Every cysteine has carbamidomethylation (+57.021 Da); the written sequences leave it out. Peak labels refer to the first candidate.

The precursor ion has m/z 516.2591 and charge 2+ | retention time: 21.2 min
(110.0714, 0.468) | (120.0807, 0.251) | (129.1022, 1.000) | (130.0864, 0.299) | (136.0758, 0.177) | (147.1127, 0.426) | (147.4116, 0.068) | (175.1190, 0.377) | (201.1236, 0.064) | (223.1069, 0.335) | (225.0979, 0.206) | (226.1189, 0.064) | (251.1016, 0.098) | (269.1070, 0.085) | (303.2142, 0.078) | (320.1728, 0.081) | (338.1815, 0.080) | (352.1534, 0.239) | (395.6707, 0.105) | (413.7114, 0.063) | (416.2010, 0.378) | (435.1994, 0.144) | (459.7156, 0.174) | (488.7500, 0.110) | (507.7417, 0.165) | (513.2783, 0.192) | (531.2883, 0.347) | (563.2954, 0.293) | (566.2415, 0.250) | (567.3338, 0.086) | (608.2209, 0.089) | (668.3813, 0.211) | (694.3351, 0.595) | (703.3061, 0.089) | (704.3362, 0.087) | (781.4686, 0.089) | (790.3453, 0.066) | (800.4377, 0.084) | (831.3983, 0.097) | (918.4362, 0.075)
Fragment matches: 110.0714 is immonium H; 129.1022 is y1-H2O; 130.0864 is y1-NH3; 147.1127 is y1; 201.1236 is b2; 303.2142 is y2; 320.1728 is b3-H2O; 338.1815 is b3; 416.2010 is y6²⁺; 459.7156 is y7²⁺; 507.7417 is p-NH3²⁺; 563.2954 is y4; 694.3351 is y5; 831.3983 is y6; 918.4362 is y7
Interpretation: LSHMMERK [99%]
Molecular formula: C42H74N14O12S2; Calculated mass: 1030.5052 Da; Precursor error: -1.5 ppm; Cleavages seen: 6 of 7; Order not shown by the fragments: M5-E6

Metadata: Recorded for this sample: run type: standard. The fragments were produced by HCD. No biological sample was used; the peptides were synthesised.